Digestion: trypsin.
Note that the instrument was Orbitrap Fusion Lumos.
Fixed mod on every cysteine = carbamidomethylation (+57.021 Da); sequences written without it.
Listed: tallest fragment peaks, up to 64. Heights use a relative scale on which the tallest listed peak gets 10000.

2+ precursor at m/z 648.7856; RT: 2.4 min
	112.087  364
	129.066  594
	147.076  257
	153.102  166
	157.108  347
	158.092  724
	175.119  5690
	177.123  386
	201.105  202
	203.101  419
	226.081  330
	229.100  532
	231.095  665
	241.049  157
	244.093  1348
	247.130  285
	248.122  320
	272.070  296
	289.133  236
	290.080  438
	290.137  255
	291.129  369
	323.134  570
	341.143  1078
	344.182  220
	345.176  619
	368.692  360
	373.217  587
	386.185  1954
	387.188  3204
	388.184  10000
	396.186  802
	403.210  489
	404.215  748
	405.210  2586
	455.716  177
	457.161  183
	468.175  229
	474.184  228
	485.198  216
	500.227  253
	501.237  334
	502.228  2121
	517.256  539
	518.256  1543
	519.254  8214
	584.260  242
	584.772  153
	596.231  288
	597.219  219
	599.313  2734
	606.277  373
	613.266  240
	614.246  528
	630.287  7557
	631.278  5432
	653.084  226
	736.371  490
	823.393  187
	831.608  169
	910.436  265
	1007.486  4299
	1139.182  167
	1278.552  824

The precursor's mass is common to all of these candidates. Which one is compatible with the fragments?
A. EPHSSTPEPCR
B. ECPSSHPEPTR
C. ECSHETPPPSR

B; ECPSSHPEPTR. b and y ions matched to peaks: 2 for A, 11 for B and 4 for C.

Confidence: almost certain
Ions assigned: 175.12 is y1; 373.22 is y3; 599.31 is y5; 736.37 is y6; 368.69 is y6 2+; 823.39 is y7; 910.44 is y8; 455.72 is y8 2+; 1007.49 is y9; 584.26 is y10 2+; 290.08 is b2; 157.11 is y1-H2O; 158.09 is y1-NH3; 272.07 is b2-H2O; 112.09 is imm R-NH3